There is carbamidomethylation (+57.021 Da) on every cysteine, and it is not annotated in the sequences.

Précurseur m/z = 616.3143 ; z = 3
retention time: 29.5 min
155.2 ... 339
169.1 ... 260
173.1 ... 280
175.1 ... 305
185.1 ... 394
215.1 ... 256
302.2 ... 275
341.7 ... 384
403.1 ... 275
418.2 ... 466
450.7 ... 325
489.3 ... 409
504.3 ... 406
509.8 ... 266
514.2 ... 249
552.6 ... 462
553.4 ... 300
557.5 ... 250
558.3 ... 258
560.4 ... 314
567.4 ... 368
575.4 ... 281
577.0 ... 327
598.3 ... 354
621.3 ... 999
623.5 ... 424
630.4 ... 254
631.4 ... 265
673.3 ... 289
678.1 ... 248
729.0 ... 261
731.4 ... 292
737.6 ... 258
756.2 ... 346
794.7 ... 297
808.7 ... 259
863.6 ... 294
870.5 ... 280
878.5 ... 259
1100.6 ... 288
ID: ALATTPNSGGSASTAAAVGSR (0.90)
Mods: none
Molecular formula: C74H127N25O30
Error: +1.6 ppm
Source protein: PGAP1 family protein (TGME49_205040, S8GDV6)
Protein positions: 655-675
Observed mass: 1845.921 Da
Stretches of unproven order: A1-L2, A3-G10, S11-S13, V18-S20
Identified fragments:
175.1	y1
185.1	b2
302.2	y3-NH3
418.2	y4
489.3	y5
558.3	b13^2
560.4	y6
631.4	y7
756.2	b18-H2O^2 or b8
870.5	b10

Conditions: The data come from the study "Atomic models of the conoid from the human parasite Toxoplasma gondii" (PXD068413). Organism: Toxoplasma gondii. Proteolysis: trypsin. Instrument: Orbitrap Eclipse. MS2 resolution: low (0.5 m/z tolerance).